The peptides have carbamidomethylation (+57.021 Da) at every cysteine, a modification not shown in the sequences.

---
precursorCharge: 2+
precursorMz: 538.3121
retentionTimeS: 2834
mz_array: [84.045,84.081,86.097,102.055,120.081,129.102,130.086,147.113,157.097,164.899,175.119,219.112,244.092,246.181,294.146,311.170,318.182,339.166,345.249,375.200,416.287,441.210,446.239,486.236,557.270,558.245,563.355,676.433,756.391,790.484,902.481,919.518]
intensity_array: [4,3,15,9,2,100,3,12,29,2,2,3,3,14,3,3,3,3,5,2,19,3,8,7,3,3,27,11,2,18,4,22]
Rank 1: GVENLFAVVK, probability 99%
Modifications: none | Elemental formula: C50H82N12O14 | Calculated monoisotopic mass: 1074.6073 Da | Error: +2.1 ppm | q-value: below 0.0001 | Protein match: Phenazine biosynthesis PhzC/PhzF protein (RAM_43660, A0A9R0UDK7) | Residues: 134-143 | Precursor neutral mass: 1074.610 Da
Annotation: 147.113 is y1, 246.181 is y2, 345.249 is y3, 416.287 is y4, 563.355 is y5, 676.433 is y6, 790.484 is y7, 919.518 is y8, 157.097 is b2, 130.086 is y1-NH3, 129.102 is a2, 219.112 is int. FA, 244.092 is int. EN, 318.182 is int. FAV, 375.200 is int. NLF, 446.239 is int. NLFA, 84.045 is imm. E-H2O, 84.081 is imm. K-NH3, 86.097 is imm. L/I, 102.055 is imm. E, 120.081 is imm. F

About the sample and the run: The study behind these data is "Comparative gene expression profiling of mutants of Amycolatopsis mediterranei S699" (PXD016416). Sampled organism(s): Amycolatopsis mediterranei S699. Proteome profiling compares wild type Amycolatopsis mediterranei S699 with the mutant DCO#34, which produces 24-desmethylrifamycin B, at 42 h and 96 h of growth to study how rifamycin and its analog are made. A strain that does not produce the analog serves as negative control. Experimental condition: material: cells. Proteolysis: trypsin. The instrument was Q Exactive.